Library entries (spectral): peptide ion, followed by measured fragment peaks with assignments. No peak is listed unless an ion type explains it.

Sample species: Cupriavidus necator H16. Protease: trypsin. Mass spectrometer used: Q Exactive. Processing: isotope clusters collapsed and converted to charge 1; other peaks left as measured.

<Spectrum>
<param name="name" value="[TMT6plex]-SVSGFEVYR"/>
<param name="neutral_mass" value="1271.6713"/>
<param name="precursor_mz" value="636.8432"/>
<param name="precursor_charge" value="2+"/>
<mzs>102.056 112.088 120.082 136.077 158.094 175.120 230.172 289.209 317.205 321.158 338.185 437.254 560.326 679.400 707.397 808.444 836.438 857.417 935.507 1272.682</mzs>
<intensities>94 137 207 324 125 430 934 46 132 100 38 88 102 43 110 54 279 68 90 1000</intensities>
<annotation>"imm. E" "imm. R-NH3" "imm. F" "imm. Y" "y1-NH3" "y1" "intact tag" "a1" "b1" "y2-NH3" "y2" "y3" "b4" "a5" "b5" "a6" "b6" "y7" "b7" "precursor"</annotation>
</Spectrum>
Assignment confidence: 99%